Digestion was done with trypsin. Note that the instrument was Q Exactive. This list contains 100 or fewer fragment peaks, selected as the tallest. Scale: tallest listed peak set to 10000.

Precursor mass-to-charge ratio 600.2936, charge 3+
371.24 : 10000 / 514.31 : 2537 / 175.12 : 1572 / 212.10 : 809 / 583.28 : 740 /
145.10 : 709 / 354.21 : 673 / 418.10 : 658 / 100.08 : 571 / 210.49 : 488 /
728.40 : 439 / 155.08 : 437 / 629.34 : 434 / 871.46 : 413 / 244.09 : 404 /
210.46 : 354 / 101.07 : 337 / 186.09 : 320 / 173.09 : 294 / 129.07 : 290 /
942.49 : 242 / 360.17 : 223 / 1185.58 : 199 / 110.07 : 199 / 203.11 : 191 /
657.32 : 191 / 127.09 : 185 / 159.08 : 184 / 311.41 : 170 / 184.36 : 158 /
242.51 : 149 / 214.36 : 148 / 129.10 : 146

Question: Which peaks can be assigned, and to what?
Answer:
y1: 175.12
y4: 514.31
y5: 629.34
y6: 728.40
y7: 871.46
y8: 942.49
y10: 1185.58
y11++: 657.32
b2: 173.09
b2-H2O: 155.08
b3-H2O: 212.10
a2: 145.10
internal GAG: 186.09
Imm-Q: 101.07

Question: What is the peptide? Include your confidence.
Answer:
1) ATGAGQQDQAE(+14.02)VDPNKR, 0.90

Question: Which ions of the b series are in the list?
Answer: b2.

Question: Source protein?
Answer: Dihydrolipoyllysine-residue acetyltransferase component of pyruvate dehydrogenase complex (pdhC, P21883), residues 123 to 139.